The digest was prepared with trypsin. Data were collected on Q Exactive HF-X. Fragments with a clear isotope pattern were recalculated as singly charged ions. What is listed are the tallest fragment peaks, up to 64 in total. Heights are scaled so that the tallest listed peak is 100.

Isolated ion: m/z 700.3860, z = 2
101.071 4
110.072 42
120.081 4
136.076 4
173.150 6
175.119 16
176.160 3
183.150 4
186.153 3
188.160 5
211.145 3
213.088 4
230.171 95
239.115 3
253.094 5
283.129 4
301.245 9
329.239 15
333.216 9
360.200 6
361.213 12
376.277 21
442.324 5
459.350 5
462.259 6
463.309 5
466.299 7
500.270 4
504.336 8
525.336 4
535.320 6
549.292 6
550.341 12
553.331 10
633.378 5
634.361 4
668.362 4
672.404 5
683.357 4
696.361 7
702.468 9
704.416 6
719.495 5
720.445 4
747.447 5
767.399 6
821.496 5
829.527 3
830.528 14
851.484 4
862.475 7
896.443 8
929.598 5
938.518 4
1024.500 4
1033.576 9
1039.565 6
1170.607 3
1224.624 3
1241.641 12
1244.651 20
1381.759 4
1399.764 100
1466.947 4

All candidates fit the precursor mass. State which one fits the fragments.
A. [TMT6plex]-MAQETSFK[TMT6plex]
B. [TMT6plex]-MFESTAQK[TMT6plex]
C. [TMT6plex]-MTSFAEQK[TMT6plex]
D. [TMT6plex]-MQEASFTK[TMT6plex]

C.

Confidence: 99%
Assigned peaks: 1399.764 (p) | 230.171 (whole tag) | 376.277 (y1) | 361.213 (b1) | 333.216 (a1) | 504.336 (y2) | 896.443 (b6) | 696.361 (b4) | 704.416 (y4) | 462.259 (b2) | 549.292 (b3) | 1039.565 (y7) | 767.399 (b5) | 633.378 (y3) | 938.518 (y6) | 120.081 (imm(F)) | 101.071 (imm(Q)) | 851.484 (y5) | 668.362 (a4) | 1024.500 (b7)